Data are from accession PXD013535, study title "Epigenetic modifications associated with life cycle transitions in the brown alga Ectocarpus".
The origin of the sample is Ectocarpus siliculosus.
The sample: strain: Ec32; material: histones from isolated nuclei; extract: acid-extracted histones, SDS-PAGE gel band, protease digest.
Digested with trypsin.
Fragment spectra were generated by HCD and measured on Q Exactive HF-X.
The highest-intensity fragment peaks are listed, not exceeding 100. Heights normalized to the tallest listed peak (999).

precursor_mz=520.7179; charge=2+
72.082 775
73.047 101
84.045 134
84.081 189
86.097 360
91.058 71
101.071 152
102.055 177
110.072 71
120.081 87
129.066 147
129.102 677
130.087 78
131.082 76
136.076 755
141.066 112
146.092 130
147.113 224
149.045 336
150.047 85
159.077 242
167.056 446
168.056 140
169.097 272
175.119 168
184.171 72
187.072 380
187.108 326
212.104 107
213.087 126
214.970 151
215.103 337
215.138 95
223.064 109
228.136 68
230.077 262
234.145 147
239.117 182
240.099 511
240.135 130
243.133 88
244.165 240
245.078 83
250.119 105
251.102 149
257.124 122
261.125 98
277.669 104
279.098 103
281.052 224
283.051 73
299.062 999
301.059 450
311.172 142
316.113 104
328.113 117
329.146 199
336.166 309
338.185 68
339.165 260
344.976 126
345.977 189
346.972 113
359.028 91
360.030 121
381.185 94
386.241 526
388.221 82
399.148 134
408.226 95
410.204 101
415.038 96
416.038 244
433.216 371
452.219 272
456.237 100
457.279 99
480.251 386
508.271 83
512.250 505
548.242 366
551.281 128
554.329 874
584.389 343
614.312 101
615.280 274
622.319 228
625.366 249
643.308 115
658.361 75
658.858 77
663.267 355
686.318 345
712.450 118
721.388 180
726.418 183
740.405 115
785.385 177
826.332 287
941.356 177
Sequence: VDYDDGGSGR
Certainty: 0.99
Backbone bonds with an ion: 6 of 9 | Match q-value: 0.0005 | Species: Ectocarpus siliculosus | Residues whose order the peaks leave open: G6-G9
Explained peaks:
- Imm-V, 72.082
- Imm-Y, 136.076
- y1, 175.119
- a2, 187.108
- b2, 215.103
- y5, 433.216
- y6, 548.242
- y7, 663.267
- y8, 826.332
- y9, 941.356
Likely co-fragmented peptide: QQVAYAM[Oxidation]SK [z=2] - y1 147.113, y2 234.145, b2 257.124, y4 452.219, y5 615.280, y6 686.318, y7 785.385